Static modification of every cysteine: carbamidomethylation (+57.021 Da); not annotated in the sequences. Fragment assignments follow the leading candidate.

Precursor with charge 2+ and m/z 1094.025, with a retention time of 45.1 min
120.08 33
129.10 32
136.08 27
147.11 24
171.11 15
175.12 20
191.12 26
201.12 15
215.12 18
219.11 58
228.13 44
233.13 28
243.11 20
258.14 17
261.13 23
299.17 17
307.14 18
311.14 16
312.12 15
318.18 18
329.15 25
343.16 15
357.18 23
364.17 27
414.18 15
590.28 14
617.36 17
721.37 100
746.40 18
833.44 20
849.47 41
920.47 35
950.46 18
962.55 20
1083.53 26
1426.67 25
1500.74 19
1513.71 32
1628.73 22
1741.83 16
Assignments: 147.11: y1 | 617.36: y5 | 746.40: y6 | 833.44: y7 | 920.47: y8 | 1083.53: y9 | 1426.67: y12 | 1513.71: y13 | 1628.73: y14 | 1741.83: y15 | 219.11: b2 | 318.18: b3 | 129.10: y1-H2O | 258.14: y2-NH3 | 191.12: a2 | 171.11: AV internal | 228.13: VQ internal | 299.17: AVQ internal | 357.18: QLD internal | 120.08: imm. F | 136.08: imm. Y
Putative peptide: FAVQLDSDDLYSSEQTLQK, secure, 99%
Modifications: none
Chemical formula: C95H147N23O36
Monoisotopic mass: 2186.0379 Da
Explained intensity: 54%
Cleavages seen: 12 of 18

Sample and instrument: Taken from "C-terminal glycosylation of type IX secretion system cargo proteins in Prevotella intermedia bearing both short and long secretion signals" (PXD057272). Sample from Prevotella intermedia ATCC 25611 = DSM 20706. Sample conditions: strain: ATCC 25611; medium: brain-heart infusion and tryptic soy broth with hemin, vitamin K and cysteine; time: 24 h growth. Enzyme used for proteolysis: trypsin. Instrument for these spectra: Orbitrap Fusion Lumos.